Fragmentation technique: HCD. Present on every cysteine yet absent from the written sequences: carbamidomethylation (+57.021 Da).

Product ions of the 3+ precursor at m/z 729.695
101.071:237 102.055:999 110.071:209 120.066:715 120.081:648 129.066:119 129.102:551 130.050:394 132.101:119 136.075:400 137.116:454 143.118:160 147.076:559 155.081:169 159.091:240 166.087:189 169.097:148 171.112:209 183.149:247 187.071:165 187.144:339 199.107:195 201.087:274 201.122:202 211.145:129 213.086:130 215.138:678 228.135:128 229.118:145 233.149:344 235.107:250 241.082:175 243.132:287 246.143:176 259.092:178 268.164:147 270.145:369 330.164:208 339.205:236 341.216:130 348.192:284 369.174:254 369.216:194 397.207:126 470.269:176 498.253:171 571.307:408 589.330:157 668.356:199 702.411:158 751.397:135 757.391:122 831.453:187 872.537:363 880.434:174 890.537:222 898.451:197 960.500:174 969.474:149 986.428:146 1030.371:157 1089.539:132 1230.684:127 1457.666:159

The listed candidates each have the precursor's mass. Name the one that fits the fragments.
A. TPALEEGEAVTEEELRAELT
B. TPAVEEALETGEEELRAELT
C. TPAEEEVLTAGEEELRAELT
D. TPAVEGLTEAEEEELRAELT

TPAVEGLTEAEEEELRAELT, listed as D. Tally of matched b and y ions: 9 for A, 11 for B, 9 for C and 14 for D.

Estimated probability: 99%
Peak annotations: 102.055 y1-H2O | 120.066 y1 | 171.112 a2 | 199.107 b2 | 215.138 y2-H2O | 233.149 y2 | 268.164 internal PAV | 270.145 b3 | 341.216 a4 | 369.216 b4 | 397.207 internal PAVE | 470.269 internal ELRA | 498.253 b5 | 589.330 y5 | 668.356 b7 | 702.411 y6 | 751.397 b8-H2O | 831.453 y7 | 880.434 b9-H2O | 898.451 b9 | 960.500 y8 | 969.474 b10 | 1089.539 y9